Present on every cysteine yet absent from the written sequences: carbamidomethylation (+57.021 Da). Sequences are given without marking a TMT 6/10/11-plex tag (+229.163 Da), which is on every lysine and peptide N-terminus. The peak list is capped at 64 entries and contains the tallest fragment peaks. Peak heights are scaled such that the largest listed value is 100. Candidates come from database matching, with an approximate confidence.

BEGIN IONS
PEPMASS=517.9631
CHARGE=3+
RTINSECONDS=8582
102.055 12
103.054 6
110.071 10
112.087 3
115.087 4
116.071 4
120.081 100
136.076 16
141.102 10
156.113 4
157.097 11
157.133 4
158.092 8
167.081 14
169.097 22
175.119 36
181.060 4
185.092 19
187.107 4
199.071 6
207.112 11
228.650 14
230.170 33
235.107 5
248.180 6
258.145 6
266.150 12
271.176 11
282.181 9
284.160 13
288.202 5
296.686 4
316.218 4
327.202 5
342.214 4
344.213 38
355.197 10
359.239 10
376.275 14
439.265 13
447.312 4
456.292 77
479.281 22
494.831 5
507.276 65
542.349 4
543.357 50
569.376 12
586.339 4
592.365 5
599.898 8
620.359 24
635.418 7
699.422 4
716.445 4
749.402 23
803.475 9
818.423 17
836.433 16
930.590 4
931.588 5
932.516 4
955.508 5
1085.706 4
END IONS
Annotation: 175.119 is y1; 288.202 is y2; 359.239 is y3; 456.292 is y4; 228.650 is y4(2+); 569.376 is y5; 716.445 is y6; 803.475 is y7; 932.516 is y8; 344.213 is b1; 507.276 is b2; 620.359 is b3; 749.402 is b4; 836.433 is b5; 158.092 is y1-NH3; 271.176 is y2-NH3; 342.214 is y3-NH3; 439.265 is y4-NH3; 699.422 is y6-NH3; 818.423 is b5-H2O; 316.218 is a1; 479.281 is a2; 592.365 is a3; 141.102 is internal PA-CO; 169.097 is internal PA; 207.112 is internal SF-CO; 235.107 is internal SF; 282.181 is internal LPA; 102.055 is imm(E); 112.087 is imm(R-NH3); 120.081 is imm(F); 136.076 is imm(Y); 230.170 is tag ion
First choice: NYIESFLPALR
Conf.: very strong, 99%
Other possibilities: none
Molecular formula: C70[13C]4H115N16[15N]O19 | Theoretical neutral mass: 1550.8660 Da | Error: +1.0 ppm | Intensity explained: 71% | Cleavages seen: 10 of 10 | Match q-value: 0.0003 | Protein: Selenocysteine-specific elongation factor (Eefsec, Q9JHW4) | Residues whose order the peaks leave open: none

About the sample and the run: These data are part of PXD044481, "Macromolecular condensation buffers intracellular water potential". Sample organism: Mus musculus. Conditions of this sample: material: primary lung fibroblasts; tmt channels: control, hypoosmotic, hyperosmotic, low temperature, high temperature (duplicates) mixed in one run. Proteins were cut into peptides with trypsin. MS/MS on Q Exactive, fragmentation by HCD.